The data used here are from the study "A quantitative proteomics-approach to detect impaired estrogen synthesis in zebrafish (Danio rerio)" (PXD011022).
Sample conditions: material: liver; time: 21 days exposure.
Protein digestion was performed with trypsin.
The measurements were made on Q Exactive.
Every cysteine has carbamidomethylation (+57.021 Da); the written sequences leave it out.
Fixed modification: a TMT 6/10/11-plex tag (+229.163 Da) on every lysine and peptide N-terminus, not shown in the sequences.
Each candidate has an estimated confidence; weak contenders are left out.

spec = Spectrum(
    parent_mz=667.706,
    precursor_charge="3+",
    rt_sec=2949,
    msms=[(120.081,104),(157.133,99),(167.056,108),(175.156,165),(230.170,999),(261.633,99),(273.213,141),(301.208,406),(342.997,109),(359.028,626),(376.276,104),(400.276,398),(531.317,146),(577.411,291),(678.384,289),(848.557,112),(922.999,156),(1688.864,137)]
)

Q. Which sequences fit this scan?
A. AVMFCLSDDKK [very strong, 99%]

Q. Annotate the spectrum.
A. 376.276 -> y1, 848.557 -> y3, 301.208 -> b1, 400.276 -> b2, 531.317 -> b3, 678.384 -> b4, 273.213 -> a1, 120.081 -> imm F, 230.170 -> intact tag

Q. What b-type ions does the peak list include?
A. b1, b2, b3 and b4.

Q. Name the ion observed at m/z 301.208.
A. m/z 301.208 represents b1, namely the first residue (A), charge 1+.

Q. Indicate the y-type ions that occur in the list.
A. y1 and y3.